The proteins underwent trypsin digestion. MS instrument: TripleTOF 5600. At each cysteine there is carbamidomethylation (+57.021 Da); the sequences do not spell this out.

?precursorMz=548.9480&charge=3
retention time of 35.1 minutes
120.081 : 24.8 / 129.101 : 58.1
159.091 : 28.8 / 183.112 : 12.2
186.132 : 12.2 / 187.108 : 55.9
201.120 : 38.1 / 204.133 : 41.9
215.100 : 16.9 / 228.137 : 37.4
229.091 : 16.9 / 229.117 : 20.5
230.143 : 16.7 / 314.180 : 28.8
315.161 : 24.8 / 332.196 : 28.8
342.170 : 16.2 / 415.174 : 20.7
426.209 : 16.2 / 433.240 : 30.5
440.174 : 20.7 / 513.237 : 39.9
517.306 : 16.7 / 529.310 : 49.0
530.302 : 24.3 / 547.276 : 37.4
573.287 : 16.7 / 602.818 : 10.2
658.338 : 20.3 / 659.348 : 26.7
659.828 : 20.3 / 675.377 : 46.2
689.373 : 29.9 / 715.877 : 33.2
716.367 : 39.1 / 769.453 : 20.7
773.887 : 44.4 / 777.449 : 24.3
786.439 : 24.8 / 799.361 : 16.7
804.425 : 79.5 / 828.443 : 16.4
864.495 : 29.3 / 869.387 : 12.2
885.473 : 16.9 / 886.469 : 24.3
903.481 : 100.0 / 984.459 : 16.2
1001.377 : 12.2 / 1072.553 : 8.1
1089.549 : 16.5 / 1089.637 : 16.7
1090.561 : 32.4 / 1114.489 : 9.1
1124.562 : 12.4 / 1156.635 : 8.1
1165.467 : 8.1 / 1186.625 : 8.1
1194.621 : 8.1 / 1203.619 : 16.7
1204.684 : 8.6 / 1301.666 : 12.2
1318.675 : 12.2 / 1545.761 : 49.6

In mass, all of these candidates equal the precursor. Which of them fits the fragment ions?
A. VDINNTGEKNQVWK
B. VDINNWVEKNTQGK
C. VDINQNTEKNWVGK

Option B: VDINNWVEKNTQGK.

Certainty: 0.99
Fragment annotation: y1-H2O (129.10), imm W (159.09), a2 (187.11), y2 (204.13), b2 (215.10), y3-H2O (314.18), y3-NH3 (315.16), y3 (332.20), int(NNW) (415.17), y4 (433.24), y5 (547.28), y6 (675.38), y12 2+ (715.88), y7 (804.43), y8-H2O (885.47), y8-NH3 (886.47), y8 (903.48), y9-NH3 (1072.55), y9 (1089.55), y10 (1203.62), y13 (1545.76)